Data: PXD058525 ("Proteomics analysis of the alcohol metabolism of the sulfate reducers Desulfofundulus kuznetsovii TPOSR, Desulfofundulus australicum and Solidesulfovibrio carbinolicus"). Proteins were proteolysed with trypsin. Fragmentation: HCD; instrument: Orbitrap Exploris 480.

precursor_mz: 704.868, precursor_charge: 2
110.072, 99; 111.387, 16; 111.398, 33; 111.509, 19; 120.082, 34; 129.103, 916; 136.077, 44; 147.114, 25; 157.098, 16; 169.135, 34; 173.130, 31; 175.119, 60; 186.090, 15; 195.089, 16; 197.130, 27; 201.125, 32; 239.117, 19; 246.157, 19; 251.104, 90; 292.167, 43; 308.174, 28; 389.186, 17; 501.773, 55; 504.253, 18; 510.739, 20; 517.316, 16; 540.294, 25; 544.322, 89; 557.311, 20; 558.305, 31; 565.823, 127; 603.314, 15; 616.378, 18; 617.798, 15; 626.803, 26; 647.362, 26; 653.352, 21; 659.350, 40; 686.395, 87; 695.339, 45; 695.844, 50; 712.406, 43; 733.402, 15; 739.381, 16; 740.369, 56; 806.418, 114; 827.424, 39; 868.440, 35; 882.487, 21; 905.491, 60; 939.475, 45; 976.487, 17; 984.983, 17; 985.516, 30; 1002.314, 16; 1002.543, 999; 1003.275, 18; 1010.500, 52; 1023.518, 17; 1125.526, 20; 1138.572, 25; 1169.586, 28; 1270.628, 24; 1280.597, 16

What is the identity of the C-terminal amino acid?
That is arginine (R).

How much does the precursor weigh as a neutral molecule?
Computed: 1407.721 Da. Method: (m/z − 1.00728) × 2.

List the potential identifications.
DYKPVFDANLAR, confident

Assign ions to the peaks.
1002.543: y9; 565.823: y10^2; 806.418: y7; 251.104: a2; 544.322: y5; 175.119: y1; 905.491: y8; 501.773: y9^2; 136.077: imm Y; 292.167: YK internal; 659.350: y6; 169.135: PV-CO internal; 120.082: imm F; 985.516: y9-NH3; 197.130: PV internal; 647.362: y11^2; 557.311: y10-NH3^2; 246.157: y2; 504.253: b4; 389.186: b3-H2O; 603.314: b5; 186.090: AN internal

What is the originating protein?
Membrane protein 6-pyruvoyl-tetrahydropterin synthase-related domain-containing protein (C3Y92_01345, A0A4P6HHX3, Solidesulfovibrio carbinolicus), residues 569 to 580.

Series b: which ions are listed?
b4 and b5.

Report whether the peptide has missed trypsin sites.
The peptide contains none.